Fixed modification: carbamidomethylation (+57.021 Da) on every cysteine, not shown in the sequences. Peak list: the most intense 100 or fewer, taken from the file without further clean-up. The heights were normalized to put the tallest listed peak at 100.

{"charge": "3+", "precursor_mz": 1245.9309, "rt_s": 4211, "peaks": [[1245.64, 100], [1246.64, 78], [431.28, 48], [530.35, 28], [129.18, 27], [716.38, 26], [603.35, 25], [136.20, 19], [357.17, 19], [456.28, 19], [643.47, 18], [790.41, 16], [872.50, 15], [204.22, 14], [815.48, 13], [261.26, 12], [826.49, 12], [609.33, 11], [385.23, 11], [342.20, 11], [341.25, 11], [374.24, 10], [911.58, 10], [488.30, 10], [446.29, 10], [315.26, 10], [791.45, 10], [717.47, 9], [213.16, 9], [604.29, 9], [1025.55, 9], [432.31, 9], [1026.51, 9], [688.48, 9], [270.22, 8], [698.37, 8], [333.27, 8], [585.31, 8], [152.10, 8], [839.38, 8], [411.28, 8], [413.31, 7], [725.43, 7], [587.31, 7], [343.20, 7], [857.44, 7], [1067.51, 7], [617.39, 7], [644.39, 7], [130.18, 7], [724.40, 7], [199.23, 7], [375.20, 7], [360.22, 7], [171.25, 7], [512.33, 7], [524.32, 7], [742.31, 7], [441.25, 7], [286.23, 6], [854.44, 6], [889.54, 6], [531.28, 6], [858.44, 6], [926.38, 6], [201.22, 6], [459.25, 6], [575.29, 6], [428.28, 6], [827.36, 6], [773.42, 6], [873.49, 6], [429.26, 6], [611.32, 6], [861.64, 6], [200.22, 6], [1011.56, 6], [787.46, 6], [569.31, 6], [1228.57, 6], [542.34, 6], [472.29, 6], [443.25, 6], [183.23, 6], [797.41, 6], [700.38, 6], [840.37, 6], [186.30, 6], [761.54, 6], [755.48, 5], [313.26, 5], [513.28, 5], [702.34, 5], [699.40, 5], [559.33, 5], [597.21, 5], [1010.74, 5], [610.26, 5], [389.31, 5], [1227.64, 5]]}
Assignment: unassigned
Measured neutral mass: 3734.771 Da

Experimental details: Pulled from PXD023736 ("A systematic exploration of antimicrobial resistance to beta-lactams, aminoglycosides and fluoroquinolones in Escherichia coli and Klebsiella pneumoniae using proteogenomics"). The sample was obtained from Escherichia coli. Overnight Mueller-Hinton II broth cultures pelleted; lysis in deoxycholate buffer with heat and sonication, reduction, alkylation, acetone precipitation, trypsin digestion; nano-LC C18 90-min gradient, Orbitrap Fusion Lumos DDA, HCD with ion trap MS/MS. The sample: material: cell pellet; medium: Mueller-Hinton II broth; time: overnight culture. Protein digestion was performed with trypsin. The fragmentation method was HCD, and the measurements were made on Orbitrap Fusion Lumos. Expect fragment mass errors of up to 0.5 m/z.